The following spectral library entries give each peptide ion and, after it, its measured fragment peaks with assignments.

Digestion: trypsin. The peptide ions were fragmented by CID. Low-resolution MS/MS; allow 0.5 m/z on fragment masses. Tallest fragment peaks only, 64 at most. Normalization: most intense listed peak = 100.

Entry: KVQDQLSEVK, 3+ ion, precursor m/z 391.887
<pre>
113.0 = 8
148.9 = 100
149.9 = 14
157.0 = 10
166.9 = 22
175.0 = 8
185.0 = 7
231.6 = 11
249.1 = 15
260.8 = 20
277.0 = 25
279.1 = 73
280.1 = 18
288.2 = 15 y(5)++
292.2 = 8
300.1 = 41 b(5)++
301.5 = 18
310.3 = 18
320.0 = 32
326.9 = 32
332.1 = 10
333.8 = 18
342.5 = 19
343.2 = 7 y(6)-H2O++
348.2 = 16
352.0 = 45 y(6)++
355.2 = 17
356.0 = 8
356.8 = 92 b(6)++
360.2 = 11
361.1 = 9
370.8 = 32
374.1 = 12
375.2 = 21 y(3)
380.2 = 57
381.1 = 9
382.5 = 9
383.3 = 27
385.9 = 32 precursor-H2O+++
400.3 = 7 b(7)++
405.1 = 13
409.8 = 18 y(7)++
422.1 = 10
433.1 = 8
462.1 = 65 y(4)
463.1 = 24 y(4) M+1
464.3 = 11
465.2 = 17
480.9 = 8
506.2 = 17
507.1 = 7
508.1 = 25
520.2 = 23
521.1 = 11
535.2 = 9
553.1 = 19
554.1 = 12
557.2 = 8 y(5)-H2O
575.2 = 22 y(5)
576.3 = 10 y(5) M+1
599.2 = 24 b(5)
600.2 = 44
609.3 = 7
610.1 = 10
</pre>
Probability correct: 95%